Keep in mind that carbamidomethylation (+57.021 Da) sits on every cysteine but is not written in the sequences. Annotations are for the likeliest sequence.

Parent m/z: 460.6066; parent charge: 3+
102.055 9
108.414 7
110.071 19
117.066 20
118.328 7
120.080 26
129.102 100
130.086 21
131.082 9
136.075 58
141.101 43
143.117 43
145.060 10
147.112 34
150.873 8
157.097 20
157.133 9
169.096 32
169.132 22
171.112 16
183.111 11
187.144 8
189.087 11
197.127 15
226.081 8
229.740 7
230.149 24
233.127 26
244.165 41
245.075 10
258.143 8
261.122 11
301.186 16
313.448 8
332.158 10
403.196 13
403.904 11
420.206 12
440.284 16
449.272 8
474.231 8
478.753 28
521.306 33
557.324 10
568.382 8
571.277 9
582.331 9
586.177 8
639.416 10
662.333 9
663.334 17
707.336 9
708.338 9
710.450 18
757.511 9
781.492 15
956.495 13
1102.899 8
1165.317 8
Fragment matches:
* 129.102 = y1-H2O
* 136.075 = immonium Y
* 143.117 = a2
* 244.165 = y2
* 147.112 = y1
* 521.306 = y10++
* 130.086 = y1-NH3
* 710.450 = y7
* 171.112 = b2
* 440.284 = y4
* 781.492 = y8
* 403.196 = internal APYA
* 403.904 = y12+++
* 639.416 = y6
* 332.158 = internal APY
* 568.382 = y5
* 474.231 = internal PYAAA
Matches:
  VAPAPYAAAKPVPK - 99%
Mods: none
Molecular formula: C66H106N16O16
Monoisotopic mass: 1378.7973 Da
Explained intensity: 44%
Source protein: 60S ribosomal protein L7a (LOC116298215, A0A6P8I3M9)
Location: 12-25
Neutral mass: 1378.798 Da
Order not shown by the fragments: V1-A2, P3-A4, P5-Y6, P11-V12

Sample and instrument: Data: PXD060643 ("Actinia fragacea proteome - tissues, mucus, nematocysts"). The specimen is from Actinia fragacea. Sample conditions: extract: SDT buffer protein extract, trypsin digest. The protease here was trypsin. Analysis was carried out on Q Exactive HF.